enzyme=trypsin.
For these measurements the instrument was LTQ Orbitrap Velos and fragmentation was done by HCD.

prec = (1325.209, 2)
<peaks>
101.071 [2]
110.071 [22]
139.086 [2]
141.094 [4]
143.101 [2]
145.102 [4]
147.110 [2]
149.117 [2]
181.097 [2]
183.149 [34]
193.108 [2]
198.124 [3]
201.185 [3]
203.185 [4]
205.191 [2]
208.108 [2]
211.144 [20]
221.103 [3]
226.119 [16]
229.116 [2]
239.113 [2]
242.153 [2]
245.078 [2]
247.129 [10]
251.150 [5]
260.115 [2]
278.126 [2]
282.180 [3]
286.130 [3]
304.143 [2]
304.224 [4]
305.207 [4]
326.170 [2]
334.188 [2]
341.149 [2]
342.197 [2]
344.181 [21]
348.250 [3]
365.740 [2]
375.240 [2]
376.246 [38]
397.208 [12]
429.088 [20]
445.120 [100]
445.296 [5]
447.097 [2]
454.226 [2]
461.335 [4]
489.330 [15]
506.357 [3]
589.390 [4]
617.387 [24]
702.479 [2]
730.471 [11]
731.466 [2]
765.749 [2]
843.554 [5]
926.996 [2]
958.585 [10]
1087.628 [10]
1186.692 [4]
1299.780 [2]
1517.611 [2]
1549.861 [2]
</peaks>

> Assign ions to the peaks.
247.129 [y2 +LD]; 344.181 [y3 +P]; 376.246 [b1 +[iTRAQ8plex]-A]; 489.330 [b2 +L]; 617.387 [b3 +Q]; 730.471 [b4 +L]; 843.554 [b5 +L]; 958.585 [b6 +D]; 1087.628 [b7 +E]; 1186.692 [b8 +V]; 1299.780 [b9 +L]; 229.116 [y2-H2O]; 326.170 [y3-H2O]; 454.226 [y4-H2O]; 348.250 [a1]; 461.335 [a2]; 589.390 [a3]; 702.479 [a4]; 282.180 [int. PIA]; 341.149 [int. DPQ]; 342.197 [int. LLD]; 397.208 [int. PIAD]; 101.071 [imm. Q]; 110.071 [imm. H]; 305.207 [cleaved tag]; 731.466 [b4 isotope]

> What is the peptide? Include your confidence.
- [iTRAQ8plex]-ALQLLDEVLHTM[Oxidation]PIADPQPLD (near certain, 99%)

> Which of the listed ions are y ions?
y2 and y3.

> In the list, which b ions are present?
b1, b2, b3, b4, b5, b6, b7, b8 and b9.